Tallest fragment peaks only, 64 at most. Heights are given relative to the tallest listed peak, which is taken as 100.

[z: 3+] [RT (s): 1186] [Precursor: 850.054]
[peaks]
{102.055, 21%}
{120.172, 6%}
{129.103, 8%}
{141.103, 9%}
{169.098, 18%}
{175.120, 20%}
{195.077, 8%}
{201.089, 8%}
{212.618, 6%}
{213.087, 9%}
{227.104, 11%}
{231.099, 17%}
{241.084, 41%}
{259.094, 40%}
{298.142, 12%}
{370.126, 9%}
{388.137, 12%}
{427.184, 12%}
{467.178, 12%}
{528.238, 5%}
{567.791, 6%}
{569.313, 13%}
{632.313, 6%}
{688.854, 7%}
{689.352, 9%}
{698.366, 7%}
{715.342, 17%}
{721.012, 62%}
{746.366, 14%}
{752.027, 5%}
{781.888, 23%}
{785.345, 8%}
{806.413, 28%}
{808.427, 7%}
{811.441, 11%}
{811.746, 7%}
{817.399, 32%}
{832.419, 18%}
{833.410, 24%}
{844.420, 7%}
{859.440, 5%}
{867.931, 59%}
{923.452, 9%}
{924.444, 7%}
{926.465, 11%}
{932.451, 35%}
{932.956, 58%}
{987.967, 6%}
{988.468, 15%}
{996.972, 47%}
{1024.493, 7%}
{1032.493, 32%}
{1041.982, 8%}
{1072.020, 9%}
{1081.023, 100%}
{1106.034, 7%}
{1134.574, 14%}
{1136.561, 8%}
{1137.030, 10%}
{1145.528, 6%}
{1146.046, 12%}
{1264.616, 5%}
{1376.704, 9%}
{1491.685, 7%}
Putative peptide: EEEPAEETAADLEHADLEHKER (almost certain, 99%)
Modifications: none | Molecular formula: C105H162N30O44 | Explained intensity: 79% | Bond coverage: 17 of 21 | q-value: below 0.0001 | From protein: 4-hydroxy-3-methylbut-2-enyl diphosphate reductase (ispH, A0A8S0WGN4) | Neutral mass: 2547.140 Da | Residues the ladder does not order: H14-A15, H19-E21
Explained peaks: 1081.023 [y19²⁺], 721.012 [y19³⁺], 867.931 [y15²⁺], 932.956 [y16²⁺ iso1], 996.972 [y17²⁺], 241.084 [b2-H2O], 259.094 [b2], 932.451 [y16²⁺], 817.399 [y14²⁺], 1032.493 [y18²⁺], 781.888 [y13²⁺], 102.055 [a1], 175.120 [y1], 169.098 [internal PA], 231.099 [a2], 988.468 [y17-NH3²⁺], 1134.574 [y9], 746.366 [y12²⁺], 569.313 [y4], 298.142 [internal EPA], 388.137 [b3], 427.184 [internal EEPA], 467.178 [b4-H2O], 227.104 [internal EP], 926.465 [y7], 811.441 [y6], 1137.030 [y20-NH3²⁺], 923.452 [y16-H2O²⁺], 141.103 [internal PA-CO], 1376.704 [y11], 689.352 [y11²⁺ iso1], 1072.020 [y19-H2O²⁺], 370.126 [b3-H2O], 201.089 [internal AE], 698.366 [y5], 688.854 [y11²⁺], 632.313 [y10²⁺], 567.791 [y9²⁺], 1145.528 [y20²⁺], 987.967 [y17-H2O²⁺]

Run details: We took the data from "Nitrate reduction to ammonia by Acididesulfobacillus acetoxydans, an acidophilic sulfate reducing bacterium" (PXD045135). Derived from Acididesulfobacillus acetoxydans. Recorded for this sample: strain: DSM 29876; material: cells; medium: anoxic basal medium with glycerol and yeast extract; time: mid-exponential phase; treatment: sulfate as electron acceptor (20 mM sulfate). enzyme=trypsin. The instrument was Orbitrap Exploris 480, and the fragmentation method was HCD.